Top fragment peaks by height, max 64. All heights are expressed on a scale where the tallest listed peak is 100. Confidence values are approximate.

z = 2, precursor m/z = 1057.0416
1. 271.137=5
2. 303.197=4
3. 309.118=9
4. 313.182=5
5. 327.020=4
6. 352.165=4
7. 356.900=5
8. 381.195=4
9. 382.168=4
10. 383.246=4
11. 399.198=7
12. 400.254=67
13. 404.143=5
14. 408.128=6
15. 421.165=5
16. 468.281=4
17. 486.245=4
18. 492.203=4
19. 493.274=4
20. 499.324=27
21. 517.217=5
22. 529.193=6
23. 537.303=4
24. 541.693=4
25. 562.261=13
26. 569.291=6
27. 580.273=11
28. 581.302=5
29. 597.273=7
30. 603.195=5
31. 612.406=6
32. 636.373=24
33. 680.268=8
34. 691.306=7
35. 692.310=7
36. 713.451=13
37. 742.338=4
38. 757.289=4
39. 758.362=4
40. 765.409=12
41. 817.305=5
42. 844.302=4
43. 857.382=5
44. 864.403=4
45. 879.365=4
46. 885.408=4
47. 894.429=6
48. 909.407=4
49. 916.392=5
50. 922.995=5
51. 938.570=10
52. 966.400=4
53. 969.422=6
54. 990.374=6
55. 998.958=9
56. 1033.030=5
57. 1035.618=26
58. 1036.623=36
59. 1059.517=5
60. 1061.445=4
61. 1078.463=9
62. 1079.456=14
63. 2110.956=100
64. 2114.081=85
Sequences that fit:
1. AQAQYEC(+57.02)NLPPQTIVPVGK - 99%
Formula: C93H149N25O29S; Monoisotopic mass: 2112.0674 Da; Precursor error: +0.6 ppm; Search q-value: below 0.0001; Taxon: Schizosaccharomyces pombe; Order not shown by the fragments: A1-A3, C7-L9, P11-Q12, V17-K19
Peak labels:
1. 271.137=5 <b3>
2. 303.197=4 <y3>
3. 309.118=9 <unknown>
4. 313.182=5 <unknown>
5. 327.020=4 <unknown>
6. 352.165=4 <unknown>
7. 356.900=5 <unknown>
8. 381.195=4 <unknown>
9. 382.168=4 <b4-NH3>
10. 383.246=4 <unknown>
11. 399.198=7 <b4>
12. 400.254=67 <y4>
13. 404.143=5 <unknown>
14. 408.128=6 <unknown>
15. 421.165=5 <unknown>
16. 468.281=4 <unknown>
17. 486.245=4 <unknown>
18. 492.203=4 <unknown>
19. 493.274=4 <unknown>
20. 499.324=27 <y5>
21. 517.217=5 <unknown>
22. 529.193=6 <unknown>
23. 537.303=4 <internal-PPQTI>
24. 541.693=4 <unknown>
25. 562.261=13 <b5>
26. 569.291=6 <unknown>
27. 580.273=11 <unknown>
28. 581.302=5 <unknown>
29. 597.273=7 <unknown>
30. 603.195=5 <unknown>
31. 612.406=6 <y6>
32. 636.373=24 <internal-PPQTIV>
33. 680.268=8 <unknown>
34. 691.306=7 <b6>
35. 692.310=7 <unknown>
36. 713.451=13 <y7>
37. 742.338=4 <unknown>
38. 757.289=4 <unknown>
39. 758.362=4 <unknown>
40. 765.409=12 <unknown>
41. 817.305=5 <unknown>
42. 844.302=4 <unknown>
43. 857.382=5 <unknown>
44. 864.403=4 <unknown>
45. 879.365=4 <unknown>
46. 885.408=4 <unknown>
47. 894.429=6 <unknown>
48. 909.407=4 <unknown>
49. 916.392=5 <unknown>
50. 922.995=5 <unknown>
51. 938.570=10 <y9>
52. 966.400=4 <unknown>
53. 969.422=6 <unknown>
54. 990.374=6 <unknown>
55. 998.958=9 <unknown>
56. 1033.030=5 <unknown>
57. 1035.618=26 <y10>
58. 1036.623=36 <unknown>
59. 1059.517=5 <unknown>
60. 1061.445=4 <b9-NH3>
61. 1078.463=9 <b9>
62. 1079.456=14 <unknown>
63. 2110.956=100 <unknown>
64. 2114.081=85 <unknown>

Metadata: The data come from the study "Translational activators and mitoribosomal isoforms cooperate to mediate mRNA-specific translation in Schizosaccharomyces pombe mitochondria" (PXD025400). The sample comes from Schizosaccharomyces pombe 927. Sample conditions: material: mitochondria; extract: anti-cMyc immunoprecipitate. Cleaved with trypsin. The data come from timsTOF Pro.